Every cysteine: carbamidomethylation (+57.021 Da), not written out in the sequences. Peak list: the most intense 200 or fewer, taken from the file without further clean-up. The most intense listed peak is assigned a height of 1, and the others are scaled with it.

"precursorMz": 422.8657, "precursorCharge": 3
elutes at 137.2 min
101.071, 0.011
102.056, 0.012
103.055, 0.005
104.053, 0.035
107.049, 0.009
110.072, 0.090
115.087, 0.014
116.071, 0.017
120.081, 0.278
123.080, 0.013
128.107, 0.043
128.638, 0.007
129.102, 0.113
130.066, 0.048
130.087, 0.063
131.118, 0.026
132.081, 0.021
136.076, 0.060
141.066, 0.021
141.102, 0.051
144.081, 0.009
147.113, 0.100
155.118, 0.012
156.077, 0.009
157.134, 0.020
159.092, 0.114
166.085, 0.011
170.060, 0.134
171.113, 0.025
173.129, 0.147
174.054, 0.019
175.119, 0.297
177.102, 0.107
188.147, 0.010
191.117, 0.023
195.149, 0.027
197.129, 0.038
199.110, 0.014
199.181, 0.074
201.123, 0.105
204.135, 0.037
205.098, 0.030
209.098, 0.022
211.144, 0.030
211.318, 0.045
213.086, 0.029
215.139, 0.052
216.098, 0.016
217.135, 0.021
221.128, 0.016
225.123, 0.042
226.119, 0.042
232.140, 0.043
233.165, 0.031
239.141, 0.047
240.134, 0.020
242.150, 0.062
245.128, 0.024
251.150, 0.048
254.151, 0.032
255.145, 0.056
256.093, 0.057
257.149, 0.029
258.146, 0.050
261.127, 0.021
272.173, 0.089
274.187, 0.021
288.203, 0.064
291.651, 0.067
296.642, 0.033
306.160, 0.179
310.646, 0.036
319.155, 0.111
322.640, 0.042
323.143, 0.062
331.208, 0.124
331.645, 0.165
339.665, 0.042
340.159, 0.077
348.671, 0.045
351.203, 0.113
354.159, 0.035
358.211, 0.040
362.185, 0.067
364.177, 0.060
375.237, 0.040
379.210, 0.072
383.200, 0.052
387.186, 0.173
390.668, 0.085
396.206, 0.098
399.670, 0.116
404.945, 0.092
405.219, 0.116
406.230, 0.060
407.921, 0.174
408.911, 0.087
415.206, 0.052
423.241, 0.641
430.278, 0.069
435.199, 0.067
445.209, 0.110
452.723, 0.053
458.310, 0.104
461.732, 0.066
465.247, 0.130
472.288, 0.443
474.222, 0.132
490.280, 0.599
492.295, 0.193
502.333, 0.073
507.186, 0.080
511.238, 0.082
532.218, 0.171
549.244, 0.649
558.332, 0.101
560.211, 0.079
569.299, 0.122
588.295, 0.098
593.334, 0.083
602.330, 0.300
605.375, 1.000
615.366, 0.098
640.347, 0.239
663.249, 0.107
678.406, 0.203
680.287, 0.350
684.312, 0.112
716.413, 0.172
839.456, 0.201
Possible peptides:
  SLGTDLMNEMR 99%
Modifications: none | Molecular formula: C50H87N15O19S2 | Calculated monoisotopic mass: 1265.5744 Da | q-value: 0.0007 | Protein match: Integrin beta-1 (ITGB1, P05556) | Location: 164-174 | Protein's organism: Homo sapiens | Precursor neutral mass: 1265.575 Da | Order not fixed by the main ion series: S1-L2, T4-D5
Marked peaks:
y4: 549.244
y5: 680.287
y1: 175.119
y2: 306.160
int. LGTD: 387.186
y4-NH3: 532.218
y5-H2O 2+: 331.645
a2: 173.129
b5: 474.222
b6-H2O: 569.299
b2: 201.123
y3: 435.199
b3: 258.146
imm M: 104.053
y3-H2O 2+: 209.098
b3-H2O: 240.134
imm E: 102.056

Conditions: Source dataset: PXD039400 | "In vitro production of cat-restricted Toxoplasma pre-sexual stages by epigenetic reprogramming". Species listed for the study: Homo sapiens and Toxoplasma gondii RH. The sample: strain: RH AP2XII-1 mAID / AP2XI-2 mAID; material: infected human foreskin fibroblast cells; genotype: AP2XII-1 and AP2XI-2 conditional double knockdown (auxin-inducible degron); treatment: indole-3-acetic acid (AP2 depletion); time: 48 h; medium: DMEM with 10% fetal bovine serum. Proteolysis was carried out with trypsin. Analysis was carried out on Q Exactive HF.